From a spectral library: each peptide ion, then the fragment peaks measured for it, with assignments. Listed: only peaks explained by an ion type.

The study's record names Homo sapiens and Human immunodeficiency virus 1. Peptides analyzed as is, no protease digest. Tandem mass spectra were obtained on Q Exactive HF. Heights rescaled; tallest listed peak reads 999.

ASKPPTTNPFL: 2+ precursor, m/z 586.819
84.081 [999] <immonium K-NH3>
86.097 [734] <immonium L/I>
120.081 [313] <immonium F>
131.082 [50] <a2>
132.102 [89] <y1>
159.076 [105] <b2>
269.161 [74] <b3-H2O>
279.171 [139] <y2>
287.172 [59] <b3>
296.160 [46] <int(PPT)>
376.223 [480] <y3>
390.206 [75] <b8-H2O++>
397.208 [44] <int(PPTT)>
438.733 [58] <b9-H2O++>
511.251 [184] <int(PPTTN)>
665.362 [40] <b7-H2O>
683.372 [43] <b7>
779.405 [93] <b8-H2O>
780.387 [220] <b8-NH3>
797.414 [764] <b8>
886.467 [363] <y8>
894.468 [97] <b9>
Assignment confidence: 0.99

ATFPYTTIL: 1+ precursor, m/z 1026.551
344.160 [372] <int(PYT-H2O)>
362.171 [402] <int(PYT)>
408.191 [77] <int(FPY)>
417.213 [83] <b4>
463.218 [241] <int(PYTT)>
509.239 [88] <int(TFPY)>
552.281 [101] <a5>
562.266 [91] <b5-H2O>
576.302 [450] <int(PYTTI)>
580.276 [90] <b5>
663.313 [280] <b6-H2O>
681.324 [150] <b6>
689.386 [226] <y6-H2O>
707.396 [999] <y6>
754.375 [45] <a7>
764.360 [465] <b7-H2O>
782.371 [170] <b7>
854.465 [332] <y7>
867.461 [58] <a8>
877.444 [664] <b8-H2O>
895.454 [140] <b8>
Assignment confidence: 0.99

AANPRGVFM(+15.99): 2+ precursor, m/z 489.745
70.065 [186] <immonium P>
72.081 [315] <immonium V>
115.086 [457] <a2>
120.081 [267] <immonium F>
143.081 [430] <b2>
166.053 [999] <y1>
249.122 [93] <y2-CH4SO>
257.124 [62] <b3>
313.121 [351] <y2>
638.371 [79] <a7>
658.365 [169] <y6-CH4SO>
666.367 [128] <b7>
722.363 [537] <y6>
772.406 [157] <y7-CH4SO>
813.433 [61] <b8>
836.406 [56] <y7>
Assignment confidence: 0.98